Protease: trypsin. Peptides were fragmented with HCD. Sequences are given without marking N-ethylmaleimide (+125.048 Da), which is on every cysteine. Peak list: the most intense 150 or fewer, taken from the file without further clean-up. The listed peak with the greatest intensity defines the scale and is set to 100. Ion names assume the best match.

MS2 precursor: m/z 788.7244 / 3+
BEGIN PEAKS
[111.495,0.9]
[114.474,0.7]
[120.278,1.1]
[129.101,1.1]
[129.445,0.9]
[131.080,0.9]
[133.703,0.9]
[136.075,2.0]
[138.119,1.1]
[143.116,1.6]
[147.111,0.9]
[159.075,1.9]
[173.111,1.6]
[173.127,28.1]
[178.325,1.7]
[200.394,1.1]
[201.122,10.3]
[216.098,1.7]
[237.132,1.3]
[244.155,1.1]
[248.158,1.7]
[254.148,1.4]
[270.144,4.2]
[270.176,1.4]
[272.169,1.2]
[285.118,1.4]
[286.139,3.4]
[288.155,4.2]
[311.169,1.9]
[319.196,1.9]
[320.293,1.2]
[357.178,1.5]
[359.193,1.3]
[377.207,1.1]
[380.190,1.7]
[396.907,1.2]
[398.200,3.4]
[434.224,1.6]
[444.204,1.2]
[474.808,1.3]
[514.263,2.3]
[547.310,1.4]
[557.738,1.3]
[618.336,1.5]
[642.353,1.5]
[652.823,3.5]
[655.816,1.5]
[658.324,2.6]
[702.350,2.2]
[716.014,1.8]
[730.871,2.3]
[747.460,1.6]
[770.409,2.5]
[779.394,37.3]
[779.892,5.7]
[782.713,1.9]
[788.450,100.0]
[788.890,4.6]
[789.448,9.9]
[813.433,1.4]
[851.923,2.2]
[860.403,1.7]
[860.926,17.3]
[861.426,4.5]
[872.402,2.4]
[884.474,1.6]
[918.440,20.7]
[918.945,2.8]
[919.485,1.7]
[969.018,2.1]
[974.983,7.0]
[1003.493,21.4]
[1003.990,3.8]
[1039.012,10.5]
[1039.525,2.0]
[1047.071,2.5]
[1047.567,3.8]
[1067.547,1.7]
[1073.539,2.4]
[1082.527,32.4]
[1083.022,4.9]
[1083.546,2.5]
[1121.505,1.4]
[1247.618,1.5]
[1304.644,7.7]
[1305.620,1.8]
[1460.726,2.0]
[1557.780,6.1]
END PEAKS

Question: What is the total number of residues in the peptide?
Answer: 22 residues long.

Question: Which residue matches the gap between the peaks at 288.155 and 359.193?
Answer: A residue mass of 71.037, that of alanine (A), matches the observed gap of 71.038.

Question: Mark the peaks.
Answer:
y1	147.111
y2	248.158
y3	377.207
y4	514.263
y6	813.433
y10	1247.618
y11	1304.644
y11^2	652.823
y12^2	702.350
y13	1460.726
y13^2	730.871
y14	1557.780
y14^2	779.394
y15^2	860.926
y16^2	918.440
y17^2	974.983
y18^2	1003.493
y19^2	1039.012
y20^2	1082.527
b2	201.122
b3	288.155
b4	359.193
y1-18	129.101
y7-17^2	434.224
y15-18^2	851.923
b3-18	270.144
b5-18	398.200
b17-18^2	860.403
a2	173.127
internal SA-28	131.080
internal SA	159.075
internal SAG	216.098
internal GLD	286.139
internal PGVG	311.169
internal AGLD	357.178
internal LHE	380.190
imm. Y	136.075
y14^2 M+1	779.892
y15^2 M+1	861.426
y16^2 M+1	918.945
y18^2 M+1	1003.990
y20^2 M+1	1083.022

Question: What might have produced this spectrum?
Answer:
* SISAGLDYPGVGPEHAWLHETK, probability 0.99

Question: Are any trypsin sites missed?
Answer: Missed cleavages: none.

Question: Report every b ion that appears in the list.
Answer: b2, b3 and b4.